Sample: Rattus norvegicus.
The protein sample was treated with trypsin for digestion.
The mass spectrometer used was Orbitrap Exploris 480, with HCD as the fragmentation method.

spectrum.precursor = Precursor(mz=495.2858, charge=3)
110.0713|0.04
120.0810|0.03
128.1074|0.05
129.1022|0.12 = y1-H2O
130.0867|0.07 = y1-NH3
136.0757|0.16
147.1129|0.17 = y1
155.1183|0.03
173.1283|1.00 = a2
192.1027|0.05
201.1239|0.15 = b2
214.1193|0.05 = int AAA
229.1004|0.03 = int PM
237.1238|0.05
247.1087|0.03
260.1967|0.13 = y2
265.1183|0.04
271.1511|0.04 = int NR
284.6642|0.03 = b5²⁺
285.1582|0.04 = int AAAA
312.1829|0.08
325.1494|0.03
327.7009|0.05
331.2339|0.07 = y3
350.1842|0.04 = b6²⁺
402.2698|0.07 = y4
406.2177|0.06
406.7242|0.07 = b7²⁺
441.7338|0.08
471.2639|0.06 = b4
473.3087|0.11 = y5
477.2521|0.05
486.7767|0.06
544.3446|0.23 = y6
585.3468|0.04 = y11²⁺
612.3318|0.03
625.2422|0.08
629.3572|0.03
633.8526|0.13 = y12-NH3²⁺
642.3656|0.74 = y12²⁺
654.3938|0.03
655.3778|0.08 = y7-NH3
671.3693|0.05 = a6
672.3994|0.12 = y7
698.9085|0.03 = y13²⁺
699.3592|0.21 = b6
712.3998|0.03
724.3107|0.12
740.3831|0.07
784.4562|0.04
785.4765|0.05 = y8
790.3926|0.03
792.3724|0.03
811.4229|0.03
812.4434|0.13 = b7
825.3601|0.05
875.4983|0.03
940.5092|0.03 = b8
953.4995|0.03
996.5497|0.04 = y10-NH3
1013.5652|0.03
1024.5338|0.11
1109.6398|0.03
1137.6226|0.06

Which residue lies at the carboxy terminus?
The residue is lysine (K).

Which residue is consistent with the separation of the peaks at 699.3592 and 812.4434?
Delta = 113.0842; match: leucine or isoleucine (L/I) (residue mass 113.0841).

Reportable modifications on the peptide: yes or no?
Modifications to report: none.

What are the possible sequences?
* SINRPMLQAAAALK (high)

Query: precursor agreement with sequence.
Calculated m/z: 495.2853; error: +1.0 ppm.

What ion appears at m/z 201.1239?
m/z 201.1239 is due to b2, that is, the first 2 residues (SI), charge 1+.

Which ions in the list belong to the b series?
b2, b4, b5, b6, b7 and b8.

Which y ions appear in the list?
y1, y2, y3, y4, y5, y6, y7, y8, y11, y12 and y13.